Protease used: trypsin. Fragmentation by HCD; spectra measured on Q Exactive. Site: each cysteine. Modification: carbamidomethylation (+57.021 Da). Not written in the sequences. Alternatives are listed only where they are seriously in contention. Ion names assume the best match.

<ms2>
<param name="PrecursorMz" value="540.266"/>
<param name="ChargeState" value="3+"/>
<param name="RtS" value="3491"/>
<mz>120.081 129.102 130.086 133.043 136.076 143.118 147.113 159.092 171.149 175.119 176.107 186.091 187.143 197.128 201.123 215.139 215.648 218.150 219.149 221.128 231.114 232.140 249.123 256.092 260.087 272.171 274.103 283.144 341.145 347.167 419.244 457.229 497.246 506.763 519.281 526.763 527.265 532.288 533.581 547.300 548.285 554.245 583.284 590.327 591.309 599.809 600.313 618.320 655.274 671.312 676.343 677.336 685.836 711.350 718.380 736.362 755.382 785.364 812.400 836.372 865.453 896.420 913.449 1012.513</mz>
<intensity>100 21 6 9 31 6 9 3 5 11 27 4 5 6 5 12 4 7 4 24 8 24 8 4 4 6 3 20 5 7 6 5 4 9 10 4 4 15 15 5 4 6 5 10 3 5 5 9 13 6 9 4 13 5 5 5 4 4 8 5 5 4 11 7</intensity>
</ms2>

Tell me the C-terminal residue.
Arginine (R)

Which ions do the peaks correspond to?
- 175.119: y1
- 232.140: y2
- 347.167: y3
- 618.320: y6
- 755.382: y7
- 812.400: y8
- 913.449: y9
- 457.229: y9 2+
- 1012.513: y10
- 506.763: y10 2+
- 599.809: y12 2+
- 685.836: y14 2+
- 736.362: y15 2+
- 249.123: b2
- 600.313: y6-H2O
- 896.420: y9-NH3
- 231.114: b2-H2O
- 221.128: a2
- 187.143: internal TI-CO
- 197.128: internal TI-H2O
- 201.123: internal VT
- 215.139: internal TI
- 256.092: internal TGD-H2O
- 260.087: internal GDS
- 274.103: internal TGD
- 120.081: immonium F

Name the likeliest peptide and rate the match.
FTGDSVVTGHGTIN(deam)GR
Confidence in the match: near certain, 99%

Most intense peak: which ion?
m/z 120.081 is immonium F: the immonium ion of phenylalanine.

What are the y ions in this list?
y1, y2, y3, y6, y7, y8, y9, y10, y12, y14 and y15.

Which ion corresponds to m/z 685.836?
Ion y14 2+ is the peak at m/z 685.836: the last 14 residues (GDSVVTGHGTINGR), charge 2+.